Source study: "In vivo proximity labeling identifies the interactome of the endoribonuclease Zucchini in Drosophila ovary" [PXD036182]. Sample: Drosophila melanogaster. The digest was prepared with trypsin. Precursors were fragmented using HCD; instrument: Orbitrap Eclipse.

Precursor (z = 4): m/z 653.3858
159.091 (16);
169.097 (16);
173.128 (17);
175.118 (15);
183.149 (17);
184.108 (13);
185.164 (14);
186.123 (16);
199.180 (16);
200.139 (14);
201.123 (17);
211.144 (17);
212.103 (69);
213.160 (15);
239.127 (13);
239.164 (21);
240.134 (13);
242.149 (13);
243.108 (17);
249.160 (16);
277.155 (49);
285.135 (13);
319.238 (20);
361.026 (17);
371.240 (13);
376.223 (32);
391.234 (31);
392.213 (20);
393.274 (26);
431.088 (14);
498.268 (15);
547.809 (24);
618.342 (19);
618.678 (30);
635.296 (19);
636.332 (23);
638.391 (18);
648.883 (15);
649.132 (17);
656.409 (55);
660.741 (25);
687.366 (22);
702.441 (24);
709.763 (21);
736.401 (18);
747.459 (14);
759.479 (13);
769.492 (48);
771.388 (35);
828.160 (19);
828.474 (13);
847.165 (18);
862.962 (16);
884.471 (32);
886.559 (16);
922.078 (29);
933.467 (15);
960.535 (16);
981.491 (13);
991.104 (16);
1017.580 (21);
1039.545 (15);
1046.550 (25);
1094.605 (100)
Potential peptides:
- AGNQLFHAAALLKLFQLTRELKK (0.99)
Precursor error: -1.1 ppm; Backbone bonds with an ion: 11 of 22; Order taken from the database: L14-K23
Ions assigned:
ion	m/z
b3	243.11
int. LTR	371.24
y10^2+	638.39
precursor-H2O^4+	648.88
precursor-NH3^4+	649.13
y5-NH3	656.41
y17^3+	660.74
y11^2+	702.44
y18^3+	709.76
y19^3+	747.46
y21^3+	828.16
y22^3+	847.17
y15^2+	886.56
y16^2+	922.08
b10	981.49